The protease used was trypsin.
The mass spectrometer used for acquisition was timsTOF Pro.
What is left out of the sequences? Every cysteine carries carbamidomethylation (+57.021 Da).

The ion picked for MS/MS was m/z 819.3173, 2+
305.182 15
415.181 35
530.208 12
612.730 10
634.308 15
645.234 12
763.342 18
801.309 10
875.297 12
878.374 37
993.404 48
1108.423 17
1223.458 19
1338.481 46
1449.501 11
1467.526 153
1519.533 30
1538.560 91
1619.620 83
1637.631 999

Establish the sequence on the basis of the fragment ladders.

Precursor (2+) at m/z 819.3173: neutral mass 1636.620 Da.

The y ions, taken from the C-terminus, build up from water plus a proton (19.018):
y? 305.182: +286.164 = an unassigned stretch
y? 634.308: +329.126 = an unassigned stretch
y? 763.342: +129.034 = E
y? 878.374: +115.032 = D
y? 993.404: +115.030 = D
y? 1108.423: +115.019 = D
y? 1223.458: +115.035 = D
y? 1338.481: +115.023 = D
y? 1467.526: +129.045 = E
y? 1538.560: +71.034 = A
Interval from the last y ion to the full peptide (MH+): 99.07 = V

b series read N-terminus first; origin at a proton (1.007):
b? 415.181: +414.174 = an unassigned stretch
b? 530.208: +115.027 = D
b? 645.234: +115.026 = D
b? 875.297: +230.063 = maybe D + D

What the steps support is VAEDDDDDE<gap 329.126><gap 286.164>; they leave the rest open.

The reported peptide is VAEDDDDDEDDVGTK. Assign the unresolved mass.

Gap 329.126 -> DDV (329.122)
Gap 286.164 -> GTK (286.164)
Its calculated mass is 1636.622 Da, and the precursor gives 1636.620.

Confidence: 99%
Ion assignments:
- p, 1637.631
- y13, 1467.526
- y14, 1538.560
- y9, 993.404
- y12, 1338.481
- y8, 878.374
- b4, 415.181
- y11, 1223.458
- y7, 763.342
- y10, 1108.423
- y3, 305.182
- y6, 634.308
- b8, 875.297
- b5, 530.208
- b6, 645.234
- y13-H2O, 1449.501